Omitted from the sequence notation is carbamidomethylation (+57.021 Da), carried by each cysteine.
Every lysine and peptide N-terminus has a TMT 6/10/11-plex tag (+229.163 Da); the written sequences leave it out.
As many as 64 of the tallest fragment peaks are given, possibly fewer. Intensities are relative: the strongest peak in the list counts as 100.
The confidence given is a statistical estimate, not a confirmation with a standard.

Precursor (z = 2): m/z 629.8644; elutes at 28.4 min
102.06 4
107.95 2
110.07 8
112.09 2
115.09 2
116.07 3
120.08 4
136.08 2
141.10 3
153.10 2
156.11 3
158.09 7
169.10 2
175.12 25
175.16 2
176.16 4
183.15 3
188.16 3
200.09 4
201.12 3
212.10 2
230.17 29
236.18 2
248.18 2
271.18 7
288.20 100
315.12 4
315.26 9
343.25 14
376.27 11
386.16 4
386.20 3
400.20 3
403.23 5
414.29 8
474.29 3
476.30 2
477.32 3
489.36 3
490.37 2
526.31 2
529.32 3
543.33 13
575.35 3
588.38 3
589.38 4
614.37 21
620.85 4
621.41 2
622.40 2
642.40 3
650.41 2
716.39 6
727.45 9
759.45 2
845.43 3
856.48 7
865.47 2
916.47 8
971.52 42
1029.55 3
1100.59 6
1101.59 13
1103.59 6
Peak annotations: 175.12: y1 +R; 288.20: y2 +L; 403.23: y3 +D; 716.39: y6 +ALQ[Deamidated]; 845.43: y7 +E; 916.47: y8 +A; 343.25: b1 +L; 414.29: b2 +A; 543.33: b3 +E; 614.37: b4 +A; 727.45: b5 +L; 856.48: b6 +Q[Deamidated]; 971.52: b7 +D; 158.09: y1-NH3; 271.18: y2-NH3; 386.20: y3-NH3; 315.26: a1; 620.85: p-H2O 2+; 102.06: imm(E); 112.09: imm(R-NH3); 230.17: cleaved tag
Best candidate: LAEALQ[Deamidated]DLR (secure)
Mods: deamidation on Q6
Formula: C52[13C]4H96N13[15N]O18
Error: +0.9 ppm
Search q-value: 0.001
From protein: Lamin-A (LMNA, P13648)
Protein positions: 240-248
Species: Gallus gallus
Neutral mass: 1257.714 Da
Order taken from the database: none

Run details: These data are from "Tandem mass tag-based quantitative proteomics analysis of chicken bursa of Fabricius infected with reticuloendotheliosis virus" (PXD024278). The specimen is from Gallus gallus. Sample details: strain: specific-pathogen-free chicken; material: bursa of Fabricius; fraction: 5. Digestion was done with trypsin. Instrument: Q Exactive Plus (fragmentation by HCD).